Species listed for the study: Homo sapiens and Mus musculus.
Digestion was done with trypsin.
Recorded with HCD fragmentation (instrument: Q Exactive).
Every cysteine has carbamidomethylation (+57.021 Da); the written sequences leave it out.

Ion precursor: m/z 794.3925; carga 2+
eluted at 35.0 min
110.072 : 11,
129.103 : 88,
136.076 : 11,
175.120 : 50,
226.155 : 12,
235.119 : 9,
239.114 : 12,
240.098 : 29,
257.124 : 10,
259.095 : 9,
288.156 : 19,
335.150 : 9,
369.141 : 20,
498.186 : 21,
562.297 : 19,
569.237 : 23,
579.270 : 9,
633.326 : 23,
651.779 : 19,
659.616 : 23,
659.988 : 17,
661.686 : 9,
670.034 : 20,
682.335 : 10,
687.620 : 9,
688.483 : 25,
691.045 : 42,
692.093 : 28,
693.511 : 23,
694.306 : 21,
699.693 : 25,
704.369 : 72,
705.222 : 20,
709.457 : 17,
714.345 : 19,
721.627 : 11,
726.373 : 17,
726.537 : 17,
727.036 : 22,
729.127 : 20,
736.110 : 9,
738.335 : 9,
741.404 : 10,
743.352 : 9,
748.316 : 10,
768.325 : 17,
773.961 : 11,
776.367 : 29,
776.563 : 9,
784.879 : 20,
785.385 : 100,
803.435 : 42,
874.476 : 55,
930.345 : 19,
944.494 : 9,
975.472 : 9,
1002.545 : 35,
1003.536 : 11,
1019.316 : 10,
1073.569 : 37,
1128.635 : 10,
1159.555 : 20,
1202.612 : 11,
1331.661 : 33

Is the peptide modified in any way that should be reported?
No modifications to list.

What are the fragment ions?
175.120 = y1, 239.114 = b2-H2O, 240.098 = b2-NH3, 257.124 = b2, 259.095 = internal EE, 369.141 = b3-NH3, 498.186 = b4-NH3, 562.297 = y6, 633.326 = y7, 704.369 = y8, 768.325 = b7-NH3, 785.385 = parent-H2O 2+, 803.435 = y9, 874.476 = y10, 1002.545 = y11, 1073.569 = y12, 1202.612 = y13, 1331.661 = y14

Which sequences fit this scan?
QQEEAQAVAAASAASR (0.99)

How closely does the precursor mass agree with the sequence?
A theoretical m/z of 794.3897 puts the error at +3.5 ppm.